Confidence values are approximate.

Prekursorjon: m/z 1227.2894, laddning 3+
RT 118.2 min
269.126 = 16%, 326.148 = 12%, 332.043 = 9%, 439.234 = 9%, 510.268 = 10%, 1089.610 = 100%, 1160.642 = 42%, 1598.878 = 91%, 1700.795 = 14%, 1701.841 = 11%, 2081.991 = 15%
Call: YFNPIGAHESGLIGEDPNGIPNNLAPYISQVAVGR
P(correct): 0.60
Peaks accounted for: 1089.610 is y10, 1598.878 is y15, 1160.642 is y11, 269.126 is internal PNG, 2081.991 is b20, 1700.795 is b16, 326.148 is internal PNN, 510.268 is internal PNNLA, 439.234 is internal IPNN

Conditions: The specimen is from Microbacterium sp. The sample: strain: Viu2A. Cleavage enzyme: trypsin. Acquired on Q Exactive HF.